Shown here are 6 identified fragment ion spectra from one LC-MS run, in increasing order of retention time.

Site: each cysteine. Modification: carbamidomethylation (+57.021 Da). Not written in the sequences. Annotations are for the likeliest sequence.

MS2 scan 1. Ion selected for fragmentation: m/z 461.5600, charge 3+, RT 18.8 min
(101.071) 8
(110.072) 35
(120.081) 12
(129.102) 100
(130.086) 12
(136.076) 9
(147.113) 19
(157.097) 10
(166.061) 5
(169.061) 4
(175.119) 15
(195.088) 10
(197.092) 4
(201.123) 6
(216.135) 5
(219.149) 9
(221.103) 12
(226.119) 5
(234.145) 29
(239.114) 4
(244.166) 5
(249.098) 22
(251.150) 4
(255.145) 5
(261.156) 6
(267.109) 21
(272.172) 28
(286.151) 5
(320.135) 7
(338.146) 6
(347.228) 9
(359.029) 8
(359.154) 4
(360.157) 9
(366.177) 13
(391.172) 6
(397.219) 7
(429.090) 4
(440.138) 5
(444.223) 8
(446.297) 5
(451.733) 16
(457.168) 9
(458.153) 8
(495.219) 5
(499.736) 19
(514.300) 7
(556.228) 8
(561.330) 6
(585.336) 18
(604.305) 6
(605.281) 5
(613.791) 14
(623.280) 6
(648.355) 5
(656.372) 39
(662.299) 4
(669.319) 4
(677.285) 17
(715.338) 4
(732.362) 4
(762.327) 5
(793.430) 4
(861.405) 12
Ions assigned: 147.113 = y1 +K, 261.156 = y2 +N, 604.305 = y5 +SQQ, 732.362 = y6 +Q, 861.405 = y7 +E, 499.736 = y8(2+) +H, 613.791 = y10(2+) +DL, 157.097 = b2 +GV, 130.086 = y1-17, 715.338 = y6-17, 605.281 = y10-17(2+), 129.102 = a2, 366.177 = int DLH, 495.219 = int DLHE, 101.071 = immonium Q, 110.072 = immonium H
Call: GVDLHEQSQQNK (confidence 99%)
Modifications: none
Chemical formula: C56H91N19O22
Matched intensity: 37%
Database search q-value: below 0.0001
Source protein: Ras-related protein Rab-5B (Rab5b, P61021)
Protein's organism: Mus musculus

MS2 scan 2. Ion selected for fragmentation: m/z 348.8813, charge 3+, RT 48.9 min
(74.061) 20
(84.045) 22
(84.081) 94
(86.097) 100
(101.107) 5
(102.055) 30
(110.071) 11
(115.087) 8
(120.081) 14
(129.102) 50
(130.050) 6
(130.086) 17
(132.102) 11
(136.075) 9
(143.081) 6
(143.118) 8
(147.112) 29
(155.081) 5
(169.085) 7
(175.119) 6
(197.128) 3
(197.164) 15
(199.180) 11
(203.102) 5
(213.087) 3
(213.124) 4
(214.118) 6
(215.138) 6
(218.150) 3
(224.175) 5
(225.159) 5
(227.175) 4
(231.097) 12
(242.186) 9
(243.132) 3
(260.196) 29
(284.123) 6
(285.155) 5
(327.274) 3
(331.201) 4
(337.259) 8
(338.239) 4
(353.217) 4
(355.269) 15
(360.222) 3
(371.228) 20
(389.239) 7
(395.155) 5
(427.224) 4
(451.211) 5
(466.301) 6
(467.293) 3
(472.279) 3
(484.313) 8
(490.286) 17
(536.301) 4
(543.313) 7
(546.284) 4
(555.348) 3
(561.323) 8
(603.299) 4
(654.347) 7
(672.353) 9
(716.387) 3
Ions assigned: 147.112 = y1 +K, 74.061 = y1(2+), 260.196 = y2 +L, 389.239 = y3 +E, 490.286 = y4 +T, 561.323 = y5 +A, 242.186 = b2 +KL, 355.269 = b3 +L, 484.313 = b4 +E, 555.348 = b5 +A, 129.102 = y1-18, 130.086 = y1-17, 371.228 = y3-18, 472.279 = y4-18, 543.313 = y5-18, 672.353 = y6-18, 224.175 = b2-18, 225.159 = b2-17, 337.259 = b3-18, 338.239 = b3-17, 466.301 = b4-18, 101.107 = a1, 327.274 = a3, 199.180 = int LL-28, 203.102 = int TE-28, 213.087 = int TE-18, 215.138 = int LE-28, 227.175 = int LL, 231.097 = int TE, 243.132 = int LE, 84.045 = immonium E-18, 84.081 = immonium K-17, 86.097 = immonium L/I, 102.055 = immonium E
Call: KLLEATELK (confidence 99%)
Modifications: none
Chemical formula: C47H85N11O15
Matched intensity: 76%
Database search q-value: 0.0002
Source protein: Spectrin alpha chain, non-erythrocytic 1 (Sptan1, P16546)
Protein's organism: Mus musculus

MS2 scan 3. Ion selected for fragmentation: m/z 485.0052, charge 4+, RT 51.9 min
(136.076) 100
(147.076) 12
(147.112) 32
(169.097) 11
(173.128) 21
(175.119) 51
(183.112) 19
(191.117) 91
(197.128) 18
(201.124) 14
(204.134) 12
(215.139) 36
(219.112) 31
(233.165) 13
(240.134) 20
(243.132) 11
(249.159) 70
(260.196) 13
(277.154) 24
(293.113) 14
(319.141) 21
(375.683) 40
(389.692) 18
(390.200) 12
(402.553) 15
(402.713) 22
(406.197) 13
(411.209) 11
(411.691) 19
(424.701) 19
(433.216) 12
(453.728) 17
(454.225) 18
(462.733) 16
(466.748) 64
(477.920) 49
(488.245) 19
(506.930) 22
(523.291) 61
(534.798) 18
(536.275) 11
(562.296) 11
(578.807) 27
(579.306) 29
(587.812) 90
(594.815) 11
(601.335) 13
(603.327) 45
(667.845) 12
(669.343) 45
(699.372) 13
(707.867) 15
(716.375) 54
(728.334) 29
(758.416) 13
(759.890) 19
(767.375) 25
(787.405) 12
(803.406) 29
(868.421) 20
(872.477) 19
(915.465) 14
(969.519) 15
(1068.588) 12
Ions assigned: 147.112 = y1 +K, 204.134 = y2 +G, 699.372 = y7, 969.519 = y9 +NR, 1068.588 = y10 +V, 534.798 = y10(2+), 603.327 = y11(2+) +H, 402.553 = y11(3+), 667.845 = y12(2+) +E, 716.375 = y13(2+) +P, 477.920 = y13(3+), 759.890 = y14(2+) +S, 506.930 = y14(3+), 803.406 = y15(2+) +S, 219.112 = b2 +AF, 594.815 = y11-17(2+), 707.867 = y13-17(2+), 488.245 = b5-18, 191.117 = a2
Call: AFLSSPEHVNRPINGNGK (confidence 99%)
Modifications: none
Chemical formula: C84H133N27O26
Matched intensity: 31%
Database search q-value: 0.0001

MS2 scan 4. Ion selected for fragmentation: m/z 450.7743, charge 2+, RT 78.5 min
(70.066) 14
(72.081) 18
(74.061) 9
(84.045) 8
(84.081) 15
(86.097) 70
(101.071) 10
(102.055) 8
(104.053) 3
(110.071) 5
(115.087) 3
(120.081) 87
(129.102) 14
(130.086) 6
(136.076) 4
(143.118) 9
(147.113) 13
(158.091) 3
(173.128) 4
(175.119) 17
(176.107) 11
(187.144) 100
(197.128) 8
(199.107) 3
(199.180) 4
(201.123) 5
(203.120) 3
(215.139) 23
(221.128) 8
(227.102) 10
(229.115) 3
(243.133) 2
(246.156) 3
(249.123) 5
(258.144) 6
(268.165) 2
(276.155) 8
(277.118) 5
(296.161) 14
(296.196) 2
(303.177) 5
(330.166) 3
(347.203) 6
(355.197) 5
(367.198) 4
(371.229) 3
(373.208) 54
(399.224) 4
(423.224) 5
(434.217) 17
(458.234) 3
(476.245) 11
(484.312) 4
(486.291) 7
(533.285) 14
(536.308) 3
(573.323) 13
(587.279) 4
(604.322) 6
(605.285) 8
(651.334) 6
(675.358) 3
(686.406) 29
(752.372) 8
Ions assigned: 147.113 = y1 +K, 276.155 = y2 +E, 373.208 = y3 +P, 486.291 = y4 +L, 573.323 = y5 +S, 686.406 = y6 +L, 215.139 = b2 +TL, 129.102 = y1-18, 130.086 = y1-17, 258.144 = y2-18, 355.197 = y3-18, 197.128 = b2-18, 74.061 = a1, 187.144 = a2, 173.128 = int LS-28, 199.107 = int PE-28, 201.123 = int LS, 227.102 = int PE, 70.066 = immonium P, 84.045 = immonium E-18, 84.081 = immonium K-17, 86.097 = immonium L/I, 102.055 = immonium E
Call: TLLSLPEK (confidence 99%)
Modifications: none
Chemical formula: C41H73N9O13
Matched intensity: 56%
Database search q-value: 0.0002
Source protein: Cell cycle and apoptosis regulator protein 2 (Ccar2, Q8VDP4)
Protein's organism: Mus musculus
Likely interfering peptide: LKELIFEETAR, 3+, precursor 450.25. Ions: 175.119 = y1, 246.156 = y2, 347.203 = y3, 371.229 = b3, 476.245 = y4, 484.312 = b4, 605.285 = y5

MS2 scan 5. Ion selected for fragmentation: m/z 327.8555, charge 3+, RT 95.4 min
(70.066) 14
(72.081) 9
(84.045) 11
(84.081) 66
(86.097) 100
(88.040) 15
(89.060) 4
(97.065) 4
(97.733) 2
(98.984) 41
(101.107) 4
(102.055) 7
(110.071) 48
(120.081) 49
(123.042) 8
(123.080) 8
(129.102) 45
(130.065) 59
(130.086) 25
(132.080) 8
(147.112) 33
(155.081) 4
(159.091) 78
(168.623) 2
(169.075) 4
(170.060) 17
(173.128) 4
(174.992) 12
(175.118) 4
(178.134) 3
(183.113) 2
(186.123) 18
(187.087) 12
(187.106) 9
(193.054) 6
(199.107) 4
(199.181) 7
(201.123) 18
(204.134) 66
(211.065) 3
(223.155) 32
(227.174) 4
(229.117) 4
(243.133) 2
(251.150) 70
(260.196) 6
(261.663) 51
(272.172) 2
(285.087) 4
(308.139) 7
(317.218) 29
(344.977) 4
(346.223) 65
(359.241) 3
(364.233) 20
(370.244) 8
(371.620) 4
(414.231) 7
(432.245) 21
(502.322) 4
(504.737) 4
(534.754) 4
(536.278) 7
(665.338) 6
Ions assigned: 147.112 = y1 +K, 204.134 = y2 +G, 317.218 = y3 +L, 432.245 = y4 +D, 251.150 = b2 +HL, 364.233 = b3 +L, 665.338 = b5 +WD, 129.102 = y1-18, 130.086 = y1-17, 186.123 = y2-18, 187.106 = y2-17, 414.231 = y4-18, 346.223 = b3-18, 223.155 = a2, 199.181 = int LL-28, 201.123 = int DL-28, 227.174 = int LL, 229.117 = int DL, 84.081 = immonium K-17, 86.097 = immonium L/I, 88.040 = immonium D, 101.107 = immonium K, 110.071 = immonium H, 159.091 = immonium W
Call: HLLWDLGK (confidence 99%)
Modifications: none
Chemical formula: C47H72N12O11
Matched intensity: 66%
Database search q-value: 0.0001
Source protein: Succinate dehydrogenase cytochrome b560 subunit, mitochondrial (Sdhc, Q9CZB0)
Protein's organism: Mus musculus

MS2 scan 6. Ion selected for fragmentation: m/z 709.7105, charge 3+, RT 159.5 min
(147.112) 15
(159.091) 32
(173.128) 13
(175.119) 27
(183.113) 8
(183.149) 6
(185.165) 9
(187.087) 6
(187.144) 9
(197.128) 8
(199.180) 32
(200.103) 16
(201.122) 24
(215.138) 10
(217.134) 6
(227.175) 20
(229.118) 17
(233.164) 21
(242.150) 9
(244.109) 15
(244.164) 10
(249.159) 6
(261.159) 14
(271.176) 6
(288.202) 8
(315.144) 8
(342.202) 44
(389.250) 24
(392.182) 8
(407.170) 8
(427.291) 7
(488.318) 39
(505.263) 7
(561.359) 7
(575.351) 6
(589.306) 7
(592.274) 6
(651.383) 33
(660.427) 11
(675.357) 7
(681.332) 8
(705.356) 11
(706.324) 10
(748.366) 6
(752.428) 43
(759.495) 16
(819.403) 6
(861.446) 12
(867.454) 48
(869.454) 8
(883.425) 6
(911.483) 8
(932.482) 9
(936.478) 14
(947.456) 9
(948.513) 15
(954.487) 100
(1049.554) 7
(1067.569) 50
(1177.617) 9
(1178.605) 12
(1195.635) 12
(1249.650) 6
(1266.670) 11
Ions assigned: 175.119 = y1 +R, 288.202 = y2 +L, 389.250 = y3 +T, 488.318 = y4 +V, 651.383 = y5 +Y, 752.428 = y6 +T, 867.454 = y7 +D, 954.487 = y8 +S, 1067.569 = y9 +L, 1195.635 = y10 +Q, 1266.670 = y11 +A, 227.175 = b2 +LL, 342.202 = b3 +D, 861.446 = b7, 932.482 = b8 +A, 271.176 = y2-17, 936.478 = y8-18, 1049.554 = y9-18, 1177.617 = y10-18, 1178.605 = y10-17, 1249.650 = y11-17, 199.180 = a2, 173.128 = int LS-28, 183.113 = int LS-18, 187.144 = int TL-28, 197.128 = int TL-18, 200.103 = int AQ, 201.122 = int LS, 215.138 = int TL, 229.118 = int LD, 242.150 = int QL, 244.109 = int GW, 315.144 = int GWA, 392.182 = int DLY, 407.170 = int YGW, 505.263 = int LDLY, 159.091 = immonium W
Call: LLDLYGWAQLSDTYVTLR (confidence 99%)
Modifications: none
Chemical formula: C99H151N23O29
Matched intensity: 75%
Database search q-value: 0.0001
Source protein: Beta-adducin (Add2, Q9QYB8)
Protein's organism: Mus musculus

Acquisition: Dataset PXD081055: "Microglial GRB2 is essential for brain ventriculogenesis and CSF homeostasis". This one is from Mus musculus. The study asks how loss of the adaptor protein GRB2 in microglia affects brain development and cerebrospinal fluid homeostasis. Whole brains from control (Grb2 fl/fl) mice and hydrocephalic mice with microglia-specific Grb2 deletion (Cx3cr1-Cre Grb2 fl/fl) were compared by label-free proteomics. Sample details: material: whole brain; genotype: wild type (Grb2 fl/fl control). Enzyme used for proteolysis: trypsin. How were the spectra acquired? On Q Exactive Plus, using HCD.